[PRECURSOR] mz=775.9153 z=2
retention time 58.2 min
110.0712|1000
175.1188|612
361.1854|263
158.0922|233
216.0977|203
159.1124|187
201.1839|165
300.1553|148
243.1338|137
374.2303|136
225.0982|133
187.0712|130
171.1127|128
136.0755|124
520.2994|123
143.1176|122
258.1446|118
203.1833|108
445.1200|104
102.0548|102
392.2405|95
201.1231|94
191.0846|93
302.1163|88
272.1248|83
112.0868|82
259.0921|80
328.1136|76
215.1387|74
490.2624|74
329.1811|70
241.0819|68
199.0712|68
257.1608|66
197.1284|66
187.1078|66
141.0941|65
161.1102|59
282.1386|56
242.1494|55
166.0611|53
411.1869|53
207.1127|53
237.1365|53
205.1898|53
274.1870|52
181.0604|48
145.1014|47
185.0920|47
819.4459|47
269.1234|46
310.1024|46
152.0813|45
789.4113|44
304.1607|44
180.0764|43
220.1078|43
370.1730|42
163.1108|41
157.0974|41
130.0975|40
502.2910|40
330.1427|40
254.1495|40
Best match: (+304.21)-SQLEGLEESVR
Match confidence: confident
PTMs: an iTRAQ 8-plex tag on the N-terminus
Monoisotopic mass: 1549.8255 Da
Backbone bonds with an ion: 7 of 10
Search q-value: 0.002
Source protein: Plexin-B2 (Plxnb2, A6K7K6)
Precursor neutral mass: 1549.816 Da
Fragment assignments: 175.1188 -> y1, 158.0922 -> y1-NH3, 300.1553 -> int LEG, 520.2994 -> b2, 102.0548 -> Imm-E, 392.2405 -> b1, 112.0868 -> Imm-R-NH3, 490.2624 -> y4, 257.1608 -> y2-NH3, 274.1870 -> y2, 819.4459 -> b5, 789.4113 -> y7, 502.2910 -> b2-H2O

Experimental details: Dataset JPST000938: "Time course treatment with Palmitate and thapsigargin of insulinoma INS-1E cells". In terms of species, the sample is from Rattus rattus. Proteins were cut into peptides with trypsin. The instrument in this experiment was LTQ Orbitrap Velos; ions were fragmented by HCD.